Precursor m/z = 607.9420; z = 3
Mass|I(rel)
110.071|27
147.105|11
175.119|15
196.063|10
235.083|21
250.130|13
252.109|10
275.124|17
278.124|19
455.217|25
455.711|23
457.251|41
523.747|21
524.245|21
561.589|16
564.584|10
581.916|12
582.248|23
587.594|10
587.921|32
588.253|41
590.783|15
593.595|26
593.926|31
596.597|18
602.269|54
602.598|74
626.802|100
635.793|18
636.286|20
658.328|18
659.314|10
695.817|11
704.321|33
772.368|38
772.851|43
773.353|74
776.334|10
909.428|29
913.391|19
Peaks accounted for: 110.07 immonium H | 175.12 y1 | 250.13 a2 | 252.11 internal HN | 275.12 internal HH | 278.12 b2 | 455.22 y8(2+) | 457.25 y4 | 523.75 y9(2+) | 524.25 y9(2+) 13C | 602.27 p-NH3(3+) | 602.60 p-NH3(3+) 13C | 635.79 y11(2+) | 658.33 y6 | 704.32 y12(2+) | 772.37 y7 | 772.85 y13(2+) | 773.35 y13(2+) 13C | 776.33 b6 | 909.43 y8 | 913.39 b7
Top hit: (+26)-NHHHSHHHNSNGPQR, probability 0.75
Measured neutral mass: 1820.804 Da

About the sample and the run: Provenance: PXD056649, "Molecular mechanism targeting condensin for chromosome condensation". Species of origin: Saccharomyces cerevisiae. The digesting enzyme was trypsin. Instrument used: Orbitrap Fusion Lumos.